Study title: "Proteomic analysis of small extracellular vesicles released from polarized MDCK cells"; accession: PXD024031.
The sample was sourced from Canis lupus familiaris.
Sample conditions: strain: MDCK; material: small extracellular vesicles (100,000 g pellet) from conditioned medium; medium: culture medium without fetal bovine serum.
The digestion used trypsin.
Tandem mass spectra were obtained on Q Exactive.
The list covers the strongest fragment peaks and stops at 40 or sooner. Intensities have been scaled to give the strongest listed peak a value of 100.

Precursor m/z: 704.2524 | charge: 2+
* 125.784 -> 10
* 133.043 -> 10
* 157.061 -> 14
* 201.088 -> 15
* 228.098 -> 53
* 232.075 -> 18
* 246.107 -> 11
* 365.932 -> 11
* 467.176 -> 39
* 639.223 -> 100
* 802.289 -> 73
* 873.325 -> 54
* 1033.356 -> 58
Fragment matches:
467.176 y3
639.223 y5
802.289 y6
873.325 y7
1033.356 y8
246.107 b3
157.061 b2-H2O
228.098 b3-H2O
201.088 int AE
232.075 int C(+57.02)A
133.043 imm(C(cam))
Potential peptides:
1) SSAEC(+57.02)AYGDC(+57.02)C(+57.02)K: 0.99
Modified residues: carbamidomethylation on C5, carbamidomethylation on C10 and carbamidomethylation on C11; Calculated mass: 1406.4901 Da; Mass error: +0.1 ppm; Cleavages seen: 6 of 11; Species: Canis lupus; Neutral mass: 1406.490 Da